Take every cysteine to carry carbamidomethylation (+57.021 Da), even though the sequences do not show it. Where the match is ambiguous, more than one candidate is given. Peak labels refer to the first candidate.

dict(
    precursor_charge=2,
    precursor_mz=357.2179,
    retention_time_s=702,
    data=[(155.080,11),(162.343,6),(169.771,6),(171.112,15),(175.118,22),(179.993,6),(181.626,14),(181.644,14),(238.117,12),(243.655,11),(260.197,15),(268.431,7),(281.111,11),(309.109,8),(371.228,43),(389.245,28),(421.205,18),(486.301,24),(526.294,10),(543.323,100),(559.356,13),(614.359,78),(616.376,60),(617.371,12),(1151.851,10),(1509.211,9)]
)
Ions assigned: 543.323 [y5] | 614.359 [y6] | 389.245 [y3] | 486.301 [y4] | 175.118 [y1] | 171.112 [b2] | 243.655 [y4²⁺] | 155.080 [internal-GP] | 526.294 [y5-NH3]
Sequences that fit: {"VAGPLTR": "99%"}
Error: -2.7 ppm
Share of listed intensity explained: 53%
Bonds covered: 5 of 6
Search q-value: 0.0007
Protein: Dipeptidyl aminopeptidase A (STE13, P33894)
Protein positions: 625-631
Neutral mass: 712.421 Da
Order not fixed by the main ion series: L5-T6

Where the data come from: This sample is of Saccharomyces cerevisiae origin. Conditions of this sample: strain: BY4741; material: isolated vacuoles; genotype: vps35 deletion; time: stationary phase. Digestion of the proteins employed trypsin. Fragmentation by HCD; spectra measured on Orbitrap Eclipse.